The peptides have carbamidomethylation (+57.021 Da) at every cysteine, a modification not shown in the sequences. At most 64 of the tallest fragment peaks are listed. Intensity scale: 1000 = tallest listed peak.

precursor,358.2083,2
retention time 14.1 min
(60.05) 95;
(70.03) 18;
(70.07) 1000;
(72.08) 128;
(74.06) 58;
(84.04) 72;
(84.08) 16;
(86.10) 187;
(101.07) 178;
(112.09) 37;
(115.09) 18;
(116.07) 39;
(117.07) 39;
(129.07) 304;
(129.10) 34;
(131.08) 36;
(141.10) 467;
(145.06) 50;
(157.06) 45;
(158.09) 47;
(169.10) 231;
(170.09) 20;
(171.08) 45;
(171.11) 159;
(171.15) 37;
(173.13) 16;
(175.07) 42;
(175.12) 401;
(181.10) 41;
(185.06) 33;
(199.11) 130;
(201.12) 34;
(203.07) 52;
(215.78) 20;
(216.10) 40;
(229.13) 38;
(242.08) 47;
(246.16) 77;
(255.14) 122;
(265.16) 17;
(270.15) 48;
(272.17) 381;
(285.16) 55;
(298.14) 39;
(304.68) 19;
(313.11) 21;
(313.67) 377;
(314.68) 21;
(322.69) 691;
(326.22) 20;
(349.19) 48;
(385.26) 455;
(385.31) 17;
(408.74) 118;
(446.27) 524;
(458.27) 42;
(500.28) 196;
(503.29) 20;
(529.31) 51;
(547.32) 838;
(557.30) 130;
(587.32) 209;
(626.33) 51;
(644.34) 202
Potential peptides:
  APTSLAR - almost certain, 99%
Mods: none
Intensity explained: 57%
Backbone bonds with an ion: 5 of 6
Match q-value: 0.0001
Organism: Frankia alni
Peak identities:
ion	m/z
S immonium	60.05
P immonium	70.07
T immonium	74.06
L/I immonium	86.10
R-NH3 immonium	112.09
a2	141.10
y1-NH3	158.09
b2	169.10
internal-PT-CO	171.11
internal-SL-CO	173.13
y1	175.12
internal-PT-H2O	181.10
internal-PT	199.11
internal-SL	201.12
y2-NH3	229.13
y2	246.16
y5-H2O++	265.16
b3	270.15
y6++	322.69
y4	446.27
y5-H2O	529.31
y5	547.32
Probable co-eluting peptide: AGSDLPR/2 at m/z 358.19, with b2 129.07, b3 216.10, y2 272.17, y3 385.26, y4 500.28, y5 587.32

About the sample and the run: Material from Frankia alni ACN14a was analysed. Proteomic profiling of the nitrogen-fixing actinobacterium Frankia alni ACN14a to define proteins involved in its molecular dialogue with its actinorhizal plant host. Experimental condition: strain: ACN14a. The proteins were cleaved with trypsin. Analysis was carried out on Q Exactive.